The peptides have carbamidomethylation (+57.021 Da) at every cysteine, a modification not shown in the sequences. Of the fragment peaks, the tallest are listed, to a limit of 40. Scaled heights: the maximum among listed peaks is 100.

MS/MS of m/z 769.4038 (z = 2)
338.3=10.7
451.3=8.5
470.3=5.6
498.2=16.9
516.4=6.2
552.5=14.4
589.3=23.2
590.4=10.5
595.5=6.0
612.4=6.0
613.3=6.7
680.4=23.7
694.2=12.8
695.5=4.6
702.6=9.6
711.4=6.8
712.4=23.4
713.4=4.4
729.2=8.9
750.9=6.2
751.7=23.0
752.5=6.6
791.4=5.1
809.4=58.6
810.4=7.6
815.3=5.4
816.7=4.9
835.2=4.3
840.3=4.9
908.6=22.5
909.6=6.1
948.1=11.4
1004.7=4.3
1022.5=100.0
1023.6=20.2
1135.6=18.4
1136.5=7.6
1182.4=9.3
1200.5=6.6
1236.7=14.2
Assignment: GPFTINVEQTIYR, high, 99%
Molecular formula: C70H108N18O21 | Error: -0.4 ppm | Intensity explained: 72% | Bonds covered: 9 of 12 | Protein match: DNA replication licensing factor MCM2 (MCM2, Q2R482) | Taxon: Oryza sativa | Neutral mass: 1536.793 Da | Order not shown by the fragments: G1-F3, Y12-R13
Peaks accounted for: 338.3 is y2, 451.3 is y3, 498.2 is b5-H2O, 516.4 is b5, 552.5 is y4, 612.4 is b6-H2O, 613.3 is b6-NH3, 680.4 is y5, 711.4 is b7-H2O, 712.4 is b7-NH3, 713.4 is b7-NH3 13C, 791.4 is y6-H2O, 809.4 is y6, 810.4 is y6 13C, 840.3 is b8-H2O, 908.6 is y7, 909.6 is y7 13C, 1022.5 is y8, 1023.6 is y8 13C, 1135.6 is y9, 1136.5 is y9 13C, 1200.5 is b11, 1236.7 is y10

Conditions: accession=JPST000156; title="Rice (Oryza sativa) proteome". The sample was prepared from Oryza sativa. Experimental condition: material: undifferentiated cultured cells; extract: tryptic digest. Enzymatic digestion was performed using trypsin. The instrument was LTQ Orbitrap. Expect fragment mass errors of up to 0.5 m/z.